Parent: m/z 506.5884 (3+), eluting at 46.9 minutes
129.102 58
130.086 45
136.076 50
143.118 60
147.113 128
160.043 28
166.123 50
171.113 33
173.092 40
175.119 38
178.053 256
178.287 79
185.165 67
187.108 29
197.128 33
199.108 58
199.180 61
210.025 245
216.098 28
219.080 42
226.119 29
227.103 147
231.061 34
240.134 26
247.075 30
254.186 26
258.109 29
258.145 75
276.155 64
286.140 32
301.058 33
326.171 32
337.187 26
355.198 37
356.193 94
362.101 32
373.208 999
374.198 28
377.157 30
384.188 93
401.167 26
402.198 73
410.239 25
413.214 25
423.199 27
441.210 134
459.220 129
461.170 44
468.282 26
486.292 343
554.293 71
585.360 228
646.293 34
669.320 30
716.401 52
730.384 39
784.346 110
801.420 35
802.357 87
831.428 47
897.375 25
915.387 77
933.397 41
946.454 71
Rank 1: SGASVGIDDMVIPEK
Certainty: 99%
Modified residues: none
Elemental formula: C64H108N16O24S
Monoisotopic mass: 1516.7443 Da
Bond coverage: 11 of 14
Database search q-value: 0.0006
Peak labels: y(1)-H2O at 129.102 | y(1)-NH3 at 130.086 | GI-CO internal at 143.118 | y(1) at 147.113 | GI internal at 171.113 | y(3)++ at 187.108 | PE-CO internal at 199.108 | b(3) at 216.098 | DM-CO internal at 219.080 | PE internal at 227.103 | DD internal at 231.061 | DM internal at 247.075 | y(2)-H2O at 258.145 | y(2) at 276.155 | GID internal at 286.140 | y(3)-H2O at 355.198 | DDM internal at 362.101 | y(3) at 373.208 | b(5)-H2O at 384.188 | GIDD internal at 401.167 | b(5) at 402.198 | b(6)-H2O at 441.210 | b(6) at 459.220 | DDMV internal at 461.170 | y(4)-H2O at 468.282 | y(4) at 486.292 | b(7)-H2O at 554.293 | y(5) at 585.360 | b(8)-H2O at 669.320 | y(6) at 716.401 | b(9)-H2O at 784.346 | b(9) at 802.357 | y(7) at 831.428 | b(10)-H2O at 915.387 | b(10) at 933.397 | y(8) at 946.454

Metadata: This sample is of Escherichia coli origin. The sample: run type: fraction series; strain: K12; material: affinity pull-down eluate from cell lysate; genotype: SPA-tagged rpoB; treatment: anti-FLAG pull-down, bait RpoB; extract: sulfo-SDA crosslinked tryptic peptides, peptide size exclusion fraction; fraction: SEC fraction 10. Digestion: trypsin. Instrument = Orbitrap Fusion Lumos.